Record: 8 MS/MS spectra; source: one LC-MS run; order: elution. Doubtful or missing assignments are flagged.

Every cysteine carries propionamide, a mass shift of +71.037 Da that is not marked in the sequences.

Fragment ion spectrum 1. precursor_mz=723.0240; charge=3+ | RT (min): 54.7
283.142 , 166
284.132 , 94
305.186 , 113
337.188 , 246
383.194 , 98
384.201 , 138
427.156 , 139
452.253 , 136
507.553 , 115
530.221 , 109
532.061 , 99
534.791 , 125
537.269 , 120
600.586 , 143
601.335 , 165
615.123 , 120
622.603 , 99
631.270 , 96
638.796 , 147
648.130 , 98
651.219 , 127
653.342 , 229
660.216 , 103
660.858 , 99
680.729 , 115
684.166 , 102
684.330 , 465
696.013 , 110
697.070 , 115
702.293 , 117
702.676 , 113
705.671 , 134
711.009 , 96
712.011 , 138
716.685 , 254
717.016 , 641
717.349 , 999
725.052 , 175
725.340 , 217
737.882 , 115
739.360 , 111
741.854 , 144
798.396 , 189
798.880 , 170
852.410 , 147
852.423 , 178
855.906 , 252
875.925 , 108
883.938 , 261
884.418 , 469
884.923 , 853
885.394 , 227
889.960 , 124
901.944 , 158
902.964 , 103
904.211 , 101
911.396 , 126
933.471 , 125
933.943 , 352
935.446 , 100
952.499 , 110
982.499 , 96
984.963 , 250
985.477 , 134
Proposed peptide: QATVGDIN(+0.98)TERP(+15.99)GMLDFTGK (probable, 85%)
Labelled peaks:
283.142 , 166 <b3-H2O>
284.132 , 94 <?>
305.186 , 113 <y3>
337.188 , 246 <?>
383.194 , 98 <b4-NH3>
384.201 , 138 <?>
427.156 , 139 <?>
452.253 , 136 <y4>
507.553 , 115 <?>
530.221 , 109 <?>
532.061 , 99 <?>
534.791 , 125 <?>
537.269 , 120 <?>
600.586 , 143 <?>
601.335 , 165 <?>
615.123 , 120 <?>
622.603 , 99 <?>
631.270 , 96 <?>
638.796 , 147 <?>
648.130 , 98 <?>
651.219 , 127 <?>
653.342 , 229 <?>
660.216 , 103 <?>
660.858 , 99 <?>
680.729 , 115 <?>
684.166 , 102 <?>
684.330 , 465 <y12^2+>
696.013 , 110 <?>
697.070 , 115 <?>
702.293 , 117 <?>
702.676 , 113 <?>
705.671 , 134 <?>
711.009 , 96 <?>
712.011 , 138 <?>
716.685 , 254 <?>
717.016 , 641 <p-H2O^3+>
717.349 , 999 <p-NH3^3+>
725.052 , 175 <?>
725.340 , 217 <?>
737.882 , 115 <?>
739.360 , 111 <?>
741.854 , 144 <y13^2+>
798.396 , 189 <y14^2+>
798.880 , 170 <?>
852.410 , 147 <?>
852.423 , 178 <?>
855.906 , 252 <y15^2+>
875.925 , 108 <?>
883.938 , 261 <?>
884.418 , 469 <y16^2+>
884.923 , 853 <y16^2+ isotope>
885.394 , 227 <?>
889.960 , 124 <?>
901.944 , 158 <?>
902.964 , 103 <?>
904.211 , 101 <?>
911.396 , 126 <?>
933.471 , 125 <?>
933.943 , 352 <y17^2+>
935.446 , 100 <?>
952.499 , 110 <?>
982.499 , 96 <?>
984.963 , 250 <?>
985.477 , 134 <?>

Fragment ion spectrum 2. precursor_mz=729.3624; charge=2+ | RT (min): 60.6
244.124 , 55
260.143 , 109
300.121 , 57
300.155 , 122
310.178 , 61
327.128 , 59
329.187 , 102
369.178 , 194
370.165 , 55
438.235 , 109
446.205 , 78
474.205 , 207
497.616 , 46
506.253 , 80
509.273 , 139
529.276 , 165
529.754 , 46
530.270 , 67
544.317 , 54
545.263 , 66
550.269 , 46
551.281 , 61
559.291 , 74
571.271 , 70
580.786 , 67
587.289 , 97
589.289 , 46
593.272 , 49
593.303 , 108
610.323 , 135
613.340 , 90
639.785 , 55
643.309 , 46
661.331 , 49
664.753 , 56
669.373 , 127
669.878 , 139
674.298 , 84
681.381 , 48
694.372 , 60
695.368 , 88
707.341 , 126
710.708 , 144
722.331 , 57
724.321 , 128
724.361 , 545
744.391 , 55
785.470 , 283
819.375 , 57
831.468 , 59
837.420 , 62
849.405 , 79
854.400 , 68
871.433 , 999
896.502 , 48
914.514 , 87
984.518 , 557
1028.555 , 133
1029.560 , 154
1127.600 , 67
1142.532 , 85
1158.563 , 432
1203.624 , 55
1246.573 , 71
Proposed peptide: ADICLFNTAQYK (confident, 99%)
Labelled peaks:
244.124 , 55 <?>
260.143 , 109 <?>
300.121 , 57 <?>
300.155 , 122 <b3>
310.178 , 61 <y2>
327.128 , 59 <?>
329.187 , 102 <?>
369.178 , 194 <?>
370.165 , 55 <?>
438.235 , 109 <y3>
446.205 , 78 <a4>
474.205 , 207 <b4>
497.616 , 46 <?>
506.253 , 80 <?>
509.273 , 139 <y4>
529.276 , 165 <?>
529.754 , 46 <?>
530.270 , 67 <?>
544.317 , 54 <?>
545.263 , 66 <?>
550.269 , 46 <?>
551.281 , 61 <?>
559.291 , 74 <a5>
571.271 , 70 <y9-NH3^2+>
580.786 , 67 <?>
587.289 , 97 <b5>
589.289 , 46 <?>
593.272 , 49 <?>
593.303 , 108 <y5-NH3>
610.323 , 135 <y5>
613.340 , 90 <?>
639.785 , 55 <?>
643.309 , 46 <?>
661.331 , 49 <?>
664.753 , 56 <?>
669.373 , 127 <?>
669.878 , 139 <?>
674.298 , 84 <?>
681.381 , 48 <?>
694.372 , 60 <?>
695.368 , 88 <?>
707.341 , 126 <y6-NH3>
710.708 , 144 <?>
722.331 , 57 <?>
724.321 , 128 <?>
724.361 , 545 <y6>
744.391 , 55 <?>
785.470 , 283 <?>
819.375 , 57 <?>
831.468 , 59 <?>
837.420 , 62 <?>
849.405 , 79 <?>
854.400 , 68 <y7-NH3>
871.433 , 999 <y7>
896.502 , 48 <?>
914.514 , 87 <?>
984.518 , 557 <y8>
1028.555 , 133 <?>
1029.560 , 154 <?>
1127.600 , 67 <?>
1142.532 , 85 <?>
1158.563 , 432 <y9>
1203.624 , 55 <?>
1246.573 , 71 <?>

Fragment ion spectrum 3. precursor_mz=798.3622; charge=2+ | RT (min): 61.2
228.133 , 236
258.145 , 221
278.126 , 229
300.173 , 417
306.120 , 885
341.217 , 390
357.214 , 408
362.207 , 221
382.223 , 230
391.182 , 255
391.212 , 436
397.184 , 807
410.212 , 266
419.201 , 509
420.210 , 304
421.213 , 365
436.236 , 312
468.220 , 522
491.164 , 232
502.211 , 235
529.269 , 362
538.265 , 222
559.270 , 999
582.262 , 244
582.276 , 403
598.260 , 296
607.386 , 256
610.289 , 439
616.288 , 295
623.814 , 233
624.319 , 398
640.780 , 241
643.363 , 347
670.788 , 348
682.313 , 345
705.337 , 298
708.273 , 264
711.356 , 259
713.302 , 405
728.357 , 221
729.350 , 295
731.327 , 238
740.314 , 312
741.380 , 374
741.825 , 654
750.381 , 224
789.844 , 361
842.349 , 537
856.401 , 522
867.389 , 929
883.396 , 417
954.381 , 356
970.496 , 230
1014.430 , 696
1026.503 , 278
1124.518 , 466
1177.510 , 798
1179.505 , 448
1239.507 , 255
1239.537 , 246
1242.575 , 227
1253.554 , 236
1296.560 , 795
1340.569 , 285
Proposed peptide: Q(-17.03)GHIYMEMNFTNK (possible, 55%)
Labelled peaks:
228.133 , 236 <?>
258.145 , 221 <?>
278.126 , 229 <a3>
300.173 , 417 <?>
306.120 , 885 <b3>
341.217 , 390 <?>
357.214 , 408 <?>
362.207 , 221 <y3>
382.223 , 230 <?>
391.182 , 255 <?>
391.212 , 436 <?>
397.184 , 807 <?>
410.212 , 266 <?>
419.201 , 509 <b4>
420.210 , 304 <?>
421.213 , 365 <?>
436.236 , 312 <?>
468.220 , 522 <?>
491.164 , 232 <?>
502.211 , 235 <?>
529.269 , 362 <?>
538.265 , 222 <?>
559.270 , 999 <?>
582.262 , 244 <b5>
582.276 , 403 <?>
598.260 , 296 <?>
607.386 , 256 <?>
610.289 , 439 <?>
616.288 , 295 <?>
623.814 , 233 <?>
624.319 , 398 <?>
640.780 , 241 <?>
643.363 , 347 <?>
670.788 , 348 <?>
682.313 , 345 <?>
705.337 , 298 <?>
708.273 , 264 <?>
711.356 , 259 <?>
713.302 , 405 <b6>
728.357 , 221 <?>
729.350 , 295 <?>
731.327 , 238 <?>
740.314 , 312 <?>
741.380 , 374 <?>
741.825 , 654 <?>
750.381 , 224 <?>
789.844 , 361 <p-NH3^2+>
842.349 , 537 <b7>
856.401 , 522 <?>
867.389 , 929 <?>
883.396 , 417 <y7>
954.381 , 356 <?>
970.496 , 230 <?>
1014.430 , 696 <y8>
1026.503 , 278 <?>
1124.518 , 466 <?>
1177.510 , 798 <y9>
1179.505 , 448 <?>
1239.507 , 255 <?>
1239.537 , 246 <?>
1242.575 , 227 <?>
1253.554 , 236 <?>
1296.560 , 795 <?>
1340.569 , 285 <?>

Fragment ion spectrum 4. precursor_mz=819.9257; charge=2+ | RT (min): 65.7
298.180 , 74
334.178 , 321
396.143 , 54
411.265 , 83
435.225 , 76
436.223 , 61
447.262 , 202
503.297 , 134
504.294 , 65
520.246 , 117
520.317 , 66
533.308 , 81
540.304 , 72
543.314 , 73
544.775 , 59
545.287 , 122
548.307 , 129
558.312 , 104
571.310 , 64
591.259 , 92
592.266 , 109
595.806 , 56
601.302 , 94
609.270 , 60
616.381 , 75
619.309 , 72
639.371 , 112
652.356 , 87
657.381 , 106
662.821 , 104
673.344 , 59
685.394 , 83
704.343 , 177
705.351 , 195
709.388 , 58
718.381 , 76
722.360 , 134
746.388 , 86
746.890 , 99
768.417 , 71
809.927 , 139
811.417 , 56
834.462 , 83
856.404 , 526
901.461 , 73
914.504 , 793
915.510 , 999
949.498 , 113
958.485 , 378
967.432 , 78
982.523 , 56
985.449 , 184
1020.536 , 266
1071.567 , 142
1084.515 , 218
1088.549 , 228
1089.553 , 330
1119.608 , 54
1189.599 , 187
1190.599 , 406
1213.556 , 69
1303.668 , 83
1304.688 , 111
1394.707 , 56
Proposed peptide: FPTSSVADSTLGSLTR (probable, 90%)
Labelled peaks:
298.180 , 74 <?>
334.178 , 321 <?>
396.143 , 54 <?>
411.265 , 83 <?>
435.225 , 76 <?>
436.223 , 61 <?>
447.262 , 202 <?>
503.297 , 134 <?>
504.294 , 65 <?>
520.246 , 117 <b5>
520.317 , 66 <?>
533.308 , 81 <y5>
540.304 , 72 <?>
543.314 , 73 <?>
544.775 , 59 <?>
545.287 , 122 <?>
548.307 , 129 <?>
558.312 , 104 <?>
571.310 , 64 <?>
591.259 , 92 <?>
592.266 , 109 <?>
595.806 , 56 <?>
601.302 , 94 <b6-H2O>
609.270 , 60 <?>
616.381 , 75 <?>
619.309 , 72 <b6>
639.371 , 112 <?>
652.356 , 87 <?>
657.381 , 106 <?>
662.821 , 104 <?>
673.344 , 59 <?>
685.394 , 83 <?>
704.343 , 177 <?>
705.351 , 195 <?>
709.388 , 58 <?>
718.381 , 76 <?>
722.360 , 134 <?>
746.388 , 86 <y15^2+>
746.890 , 99 <y15^2+ isotope>
768.417 , 71 <?>
809.927 , 139 <?>
811.417 , 56 <p-NH3^2+>
834.462 , 83 <y8>
856.404 , 526 <?>
901.461 , 73 <?>
914.504 , 793 <?>
915.510 , 999 <?>
949.498 , 113 <y9>
958.485 , 378 <?>
967.432 , 78 <?>
982.523 , 56 <?>
985.449 , 184 <?>
1020.536 , 266 <y10>
1071.567 , 142 <?>
1084.515 , 218 <?>
1088.549 , 228 <?>
1089.553 , 330 <?>
1119.608 , 54 <y11>
1189.599 , 187 <y12-NH3>
1190.599 , 406 <?>
1213.556 , 69 <?>
1303.668 , 83 <?>
1304.688 , 111 <?>
1394.707 , 56 <y14>

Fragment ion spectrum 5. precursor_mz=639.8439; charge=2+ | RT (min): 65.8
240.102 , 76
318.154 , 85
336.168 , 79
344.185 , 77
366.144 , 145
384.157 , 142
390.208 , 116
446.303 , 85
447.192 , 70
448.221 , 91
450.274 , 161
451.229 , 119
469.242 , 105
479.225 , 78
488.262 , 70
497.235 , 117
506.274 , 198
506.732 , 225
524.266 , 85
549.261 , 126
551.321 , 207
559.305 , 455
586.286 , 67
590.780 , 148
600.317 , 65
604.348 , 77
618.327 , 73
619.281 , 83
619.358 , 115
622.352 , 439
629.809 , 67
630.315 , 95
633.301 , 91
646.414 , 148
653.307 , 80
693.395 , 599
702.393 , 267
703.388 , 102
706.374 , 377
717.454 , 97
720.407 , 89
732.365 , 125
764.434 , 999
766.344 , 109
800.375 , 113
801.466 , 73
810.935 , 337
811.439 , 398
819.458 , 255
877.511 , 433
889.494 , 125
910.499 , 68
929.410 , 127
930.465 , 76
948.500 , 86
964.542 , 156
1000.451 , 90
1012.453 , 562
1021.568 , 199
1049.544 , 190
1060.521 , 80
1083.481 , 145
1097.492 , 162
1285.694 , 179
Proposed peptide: EGAGSIAAATGFVK (confident, 99%)
Labelled peaks:
240.102 , 76 <b3-H2O>
318.154 , 85 <?>
336.168 , 79 <?>
344.185 , 77 <?>
366.144 , 145 <?>
384.157 , 142 <b5-H2O>
390.208 , 116 <?>
446.303 , 85 <?>
447.192 , 70 <?>
448.221 , 91 <?>
450.274 , 161 <y4>
451.229 , 119 <?>
469.242 , 105 <?>
479.225 , 78 <?>
488.262 , 70 <?>
497.235 , 117 <b6-H2O>
506.274 , 198 <?>
506.732 , 225 <?>
524.266 , 85 <?>
549.261 , 126 <?>
551.321 , 207 <y5>
559.305 , 455 <?>
586.286 , 67 <b7>
590.780 , 148 <?>
600.317 , 65 <?>
604.348 , 77 <y6-H2O>
618.327 , 73 <?>
619.281 , 83 <?>
619.358 , 115 <?>
622.352 , 439 <y6>
629.809 , 67 <?>
630.315 , 95 <?>
633.301 , 91 <?>
646.414 , 148 <?>
653.307 , 80 <?>
693.395 , 599 <y7>
702.393 , 267 <?>
703.388 , 102 <?>
706.374 , 377 <?>
717.454 , 97 <?>
720.407 , 89 <?>
732.365 , 125 <?>
764.434 , 999 <y8>
766.344 , 109 <?>
800.375 , 113 <?>
801.466 , 73 <?>
810.935 , 337 <?>
811.439 , 398 <?>
819.458 , 255 <?>
877.511 , 433 <y9>
889.494 , 125 <?>
910.499 , 68 <?>
929.410 , 127 <?>
930.465 , 76 <?>
948.500 , 86 <?>
964.542 , 156 <y10>
1000.451 , 90 <?>
1012.453 , 562 <?>
1021.568 , 199 <y11>
1049.544 , 190 <?>
1060.521 , 80 <?>
1083.481 , 145 <?>
1097.492 , 162 <?>
1285.694 , 179 <?>

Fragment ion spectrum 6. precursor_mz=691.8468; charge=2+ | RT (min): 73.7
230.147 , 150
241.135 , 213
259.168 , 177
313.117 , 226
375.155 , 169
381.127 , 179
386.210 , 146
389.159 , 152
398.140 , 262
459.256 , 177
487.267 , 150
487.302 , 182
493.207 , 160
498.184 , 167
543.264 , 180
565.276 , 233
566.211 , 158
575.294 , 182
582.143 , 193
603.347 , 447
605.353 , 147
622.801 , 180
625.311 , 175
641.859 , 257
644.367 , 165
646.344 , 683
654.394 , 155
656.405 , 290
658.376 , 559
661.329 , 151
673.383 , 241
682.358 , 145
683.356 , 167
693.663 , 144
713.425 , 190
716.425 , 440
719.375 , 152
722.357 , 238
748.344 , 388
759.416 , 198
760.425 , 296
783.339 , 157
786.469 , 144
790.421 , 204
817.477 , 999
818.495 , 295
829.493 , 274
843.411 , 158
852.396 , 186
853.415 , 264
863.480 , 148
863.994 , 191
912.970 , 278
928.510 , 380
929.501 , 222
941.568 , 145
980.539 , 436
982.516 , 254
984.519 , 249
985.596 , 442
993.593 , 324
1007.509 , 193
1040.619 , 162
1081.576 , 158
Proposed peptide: DEGTYTLDSILR (probable, 90%)
Labelled peaks:
230.147 , 150 <?>
241.135 , 213 <?>
259.168 , 177 <?>
313.117 , 226 <?>
375.155 , 169 <?>
381.127 , 179 <?>
386.210 , 146 <?>
389.159 , 152 <?>
398.140 , 262 <?>
459.256 , 177 <?>
487.267 , 150 <?>
487.302 , 182 <?>
493.207 , 160 <?>
498.184 , 167 <?>
543.264 , 180 <?>
565.276 , 233 <?>
566.211 , 158 <b5>
575.294 , 182 <?>
582.143 , 193 <?>
603.347 , 447 <y5>
605.353 , 147 <?>
622.801 , 180 <?>
625.311 , 175 <?>
641.859 , 257 <?>
644.367 , 165 <?>
646.344 , 683 <?>
654.394 , 155 <?>
656.405 , 290 <?>
658.376 , 559 <?>
661.329 , 151 <?>
673.383 , 241 <?>
682.358 , 145 <?>
683.356 , 167 <?>
693.663 , 144 <?>
713.425 , 190 <?>
716.425 , 440 <y6>
719.375 , 152 <?>
722.357 , 238 <?>
748.344 , 388 <?>
759.416 , 198 <?>
760.425 , 296 <?>
783.339 , 157 <?>
786.469 , 144 <?>
790.421 , 204 <?>
817.477 , 999 <y7>
818.495 , 295 <?>
829.493 , 274 <?>
843.411 , 158 <?>
852.396 , 186 <?>
853.415 , 264 <?>
863.480 , 148 <?>
863.994 , 191 <?>
912.970 , 278 <?>
928.510 , 380 <?>
929.501 , 222 <?>
941.568 , 145 <?>
980.539 , 436 <y8>
982.516 , 254 <?>
984.519 , 249 <?>
985.596 , 442 <?>
993.593 , 324 <?>
1007.509 , 193 <?>
1040.619 , 162 <?>
1081.576 , 158 <y9>

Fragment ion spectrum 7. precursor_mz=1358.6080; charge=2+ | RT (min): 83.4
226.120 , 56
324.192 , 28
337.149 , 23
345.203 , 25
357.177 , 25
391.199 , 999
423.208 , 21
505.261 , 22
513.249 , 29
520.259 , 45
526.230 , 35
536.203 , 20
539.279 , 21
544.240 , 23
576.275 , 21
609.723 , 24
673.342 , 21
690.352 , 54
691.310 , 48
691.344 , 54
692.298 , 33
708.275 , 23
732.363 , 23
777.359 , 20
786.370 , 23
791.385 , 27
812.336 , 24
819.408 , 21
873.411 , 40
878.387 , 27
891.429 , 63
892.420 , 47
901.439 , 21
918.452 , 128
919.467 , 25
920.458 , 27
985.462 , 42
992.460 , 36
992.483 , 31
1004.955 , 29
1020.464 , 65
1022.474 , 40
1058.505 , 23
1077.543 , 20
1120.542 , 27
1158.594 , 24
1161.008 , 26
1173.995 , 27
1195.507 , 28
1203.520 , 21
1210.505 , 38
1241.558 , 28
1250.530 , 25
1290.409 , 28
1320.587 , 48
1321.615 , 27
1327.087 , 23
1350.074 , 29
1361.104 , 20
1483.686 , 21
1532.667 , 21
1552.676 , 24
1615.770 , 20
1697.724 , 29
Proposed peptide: IYEGQVEVTGDEYNVESIDGQPGAF (probable, 90%)
Labelled peaks:
226.120 , 56 <QP internal>
324.192 , 28 <?>
337.149 , 23 <?>
345.203 , 25 <?>
357.177 , 25 <QVE internal>
391.199 , 999 <y4>
423.208 , 21 <?>
505.261 , 22 <?>
513.249 , 29 <?>
520.259 , 45 <?>
526.230 , 35 <?>
536.203 , 20 <?>
539.279 , 21 <?>
544.240 , 23 <?>
576.275 , 21 <y6>
609.723 , 24 <?>
673.342 , 21 <?>
690.352 , 54 <b6>
691.310 , 48 <y7>
691.344 , 54 <?>
692.298 , 33 <?>
708.275 , 23 <?>
732.363 , 23 <?>
777.359 , 20 <?>
786.370 , 23 <y8-H2O>
791.385 , 27 <?>
812.336 , 24 <?>
819.408 , 21 <?>
873.411 , 40 <y9-H2O>
878.387 , 27 <?>
891.429 , 63 <y9>
892.420 , 47 <?>
901.439 , 21 <b8-NH3>
918.452 , 128 <b8>
919.467 , 25 <?>
920.458 , 27 <?>
985.462 , 42 <?>
992.460 , 36 <?>
992.483 , 31 <?>
1004.955 , 29 <?>
1020.464 , 65 <y10>
1022.474 , 40 <?>
1058.505 , 23 <b10-H2O>
1077.543 , 20 <?>
1120.542 , 27 <?>
1158.594 , 24 <?>
1161.008 , 26 <?>
1173.995 , 27 <?>
1195.507 , 28 <?>
1203.520 , 21 <?>
1210.505 , 38 <?>
1241.558 , 28 <?>
1250.530 , 25 <?>
1290.409 , 28 <?>
1320.587 , 48 <b12>
1321.615 , 27 <?>
1327.087 , 23 <?>
1350.074 , 29 <?>
1361.104 , 20 <?>
1483.686 , 21 <b13>
1532.667 , 21 <?>
1552.676 , 24 <?>
1615.770 , 20 <?>
1697.724 , 29 <y16>

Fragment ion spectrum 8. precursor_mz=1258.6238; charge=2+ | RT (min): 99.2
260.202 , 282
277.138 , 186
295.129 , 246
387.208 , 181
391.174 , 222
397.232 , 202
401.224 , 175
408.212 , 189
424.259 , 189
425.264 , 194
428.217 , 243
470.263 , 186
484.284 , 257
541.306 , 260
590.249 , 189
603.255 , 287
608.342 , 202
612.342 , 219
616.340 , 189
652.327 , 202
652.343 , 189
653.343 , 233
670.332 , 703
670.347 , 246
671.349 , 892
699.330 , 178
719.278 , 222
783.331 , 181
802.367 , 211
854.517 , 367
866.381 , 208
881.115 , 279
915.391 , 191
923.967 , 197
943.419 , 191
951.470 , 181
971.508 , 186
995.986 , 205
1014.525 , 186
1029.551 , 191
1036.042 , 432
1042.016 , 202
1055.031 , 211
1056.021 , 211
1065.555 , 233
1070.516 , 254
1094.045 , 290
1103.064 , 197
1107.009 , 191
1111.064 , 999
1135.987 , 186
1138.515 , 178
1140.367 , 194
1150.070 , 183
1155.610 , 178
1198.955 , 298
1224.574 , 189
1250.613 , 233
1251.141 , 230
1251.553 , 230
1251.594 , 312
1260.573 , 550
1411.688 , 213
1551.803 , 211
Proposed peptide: no confident match

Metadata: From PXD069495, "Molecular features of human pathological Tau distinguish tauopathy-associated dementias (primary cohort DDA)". The sample under study is from Homo sapiens. Experimental condition: material: cerebral cortex; clinical group: Alzheimer disease; extract: sarkosyl-insoluble fraction. Enzyme: trypsin. The instrument in this experiment was timsTOF Pro.